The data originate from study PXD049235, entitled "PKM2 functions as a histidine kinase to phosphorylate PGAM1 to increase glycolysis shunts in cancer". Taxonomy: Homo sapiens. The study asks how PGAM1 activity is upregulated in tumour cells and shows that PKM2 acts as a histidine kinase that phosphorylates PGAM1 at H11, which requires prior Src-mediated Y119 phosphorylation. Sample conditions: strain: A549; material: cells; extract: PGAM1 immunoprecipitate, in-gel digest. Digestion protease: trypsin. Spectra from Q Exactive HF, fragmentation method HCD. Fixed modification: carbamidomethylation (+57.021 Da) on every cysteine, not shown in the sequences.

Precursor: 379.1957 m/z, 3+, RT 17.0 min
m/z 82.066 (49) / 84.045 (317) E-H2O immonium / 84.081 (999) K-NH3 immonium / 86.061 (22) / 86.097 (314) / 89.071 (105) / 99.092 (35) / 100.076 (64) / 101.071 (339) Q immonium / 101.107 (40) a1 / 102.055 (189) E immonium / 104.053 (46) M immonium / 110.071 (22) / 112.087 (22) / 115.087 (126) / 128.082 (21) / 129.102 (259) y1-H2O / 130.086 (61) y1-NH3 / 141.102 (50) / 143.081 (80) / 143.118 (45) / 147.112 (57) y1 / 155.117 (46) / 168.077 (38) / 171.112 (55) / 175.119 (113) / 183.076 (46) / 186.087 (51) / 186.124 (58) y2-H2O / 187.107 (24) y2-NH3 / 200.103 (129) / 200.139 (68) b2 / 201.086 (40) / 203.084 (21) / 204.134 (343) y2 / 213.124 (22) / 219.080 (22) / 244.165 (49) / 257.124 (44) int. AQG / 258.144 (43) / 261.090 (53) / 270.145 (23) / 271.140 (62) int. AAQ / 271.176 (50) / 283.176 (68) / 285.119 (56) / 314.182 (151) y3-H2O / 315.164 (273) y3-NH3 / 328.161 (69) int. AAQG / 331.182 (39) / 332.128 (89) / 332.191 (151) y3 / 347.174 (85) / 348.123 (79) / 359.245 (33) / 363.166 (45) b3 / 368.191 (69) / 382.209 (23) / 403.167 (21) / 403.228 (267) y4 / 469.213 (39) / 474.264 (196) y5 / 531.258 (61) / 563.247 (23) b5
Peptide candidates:
  KAM(diox)EAVAAQGK | 85%
Molecular formula: C46H82N14O17S
Cleavages seen: 8 of 10
Observed mass: 1134.565 Da
Order taken from the database: K1-A2, E4-A5